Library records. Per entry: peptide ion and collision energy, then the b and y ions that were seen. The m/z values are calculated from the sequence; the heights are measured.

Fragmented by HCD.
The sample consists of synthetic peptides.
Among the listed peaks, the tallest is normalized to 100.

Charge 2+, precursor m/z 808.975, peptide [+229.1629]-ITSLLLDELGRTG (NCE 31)
177.09 5 y2
343.25 56 b1
390.21 5 y4
444.30 18 b2
503.29 31 y5
531.33 18 b3
632.34 100 y6
644.42 26 b4
720.93 43 b11 2+
747.36 16 y7
757.50 46 b5
860.45 21 y8
870.59 17 b6
973.53 18 y9
985.61 76 b7
1086.62 10 y10
1114.66 26 b8
1173.65 15 y11
1227.74 7 b9
1274.70 47 y12
1284.76 4 b10

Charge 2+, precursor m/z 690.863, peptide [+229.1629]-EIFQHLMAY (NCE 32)
182.08 2 y1
253.12 3 y2
359.21 2 b1
442.75 100 b5 2+
472.30 7 b2
499.29 47 b6 2+
564.81 15 b7 2+
600.33 9 b8 2+
619.37 11 b3
634.30 1 y5
747.42 64 b4
884.48 10 b5
997.57 2 b6

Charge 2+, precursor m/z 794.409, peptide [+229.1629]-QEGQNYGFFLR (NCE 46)
175.12 100 y1
288.20 12 y2
358.23 63 b1
435.27 8 y3
487.27 43 b2
544.29 34 b3
582.34 3 y4
639.36 10 y5
672.35 47 b4
786.39 67 b5
802.42 7 y6
916.47 3 y7
949.46 12 b6
1006.48 19 b7
1101.55 9 y9
1153.55 2 b8
1230.59 3 y10

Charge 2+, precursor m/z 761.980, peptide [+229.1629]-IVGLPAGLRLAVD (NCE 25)
233.11 2 y2
343.25 54 b1
442.32 30 b2
456.27 1 y9 2+
499.34 12 b3
553.87 16 b9 2+
573.34 2 y5
610.41 7 b10 2+
612.43 45 b4
645.93 20 b11 2+
695.46 100 b12 2+
743.44 3 y7
780.52 2 b6
837.54 2 b7
911.53 20 y9
950.62 1 b8
1024.61 2 y10
1081.64 11 y11
1180.70 15 y12

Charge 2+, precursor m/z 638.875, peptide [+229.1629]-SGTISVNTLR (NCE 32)
175.12 100 y1
317.20 17 b1
475.27 17 b3
588.36 33 b4
675.39 33 b5
774.46 33 b6
888.50 33 b7
960.55 17 y9
989.55 17 b8

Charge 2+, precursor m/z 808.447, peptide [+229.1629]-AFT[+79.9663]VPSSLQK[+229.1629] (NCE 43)
301.21 100 b1
376.28 75 y1
448.28 40 b2
504.33 30 y2
617.42 12 y3
704.45 13 y4
791.48 9 y5
888.54 55 y6
987.60 7 y7

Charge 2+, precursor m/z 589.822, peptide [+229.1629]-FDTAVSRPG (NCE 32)
173.09 31 y2
377.24 9 b1
416.23 4 y4
492.27 49 b2
503.78 100 b7 2+
515.29 7 y5
552.31 6 b8 2+
586.33 8 y6
593.31 10 b3
664.35 34 b4
687.38 58 y7
763.42 32 b5
802.41 21 y8
850.45 14 b6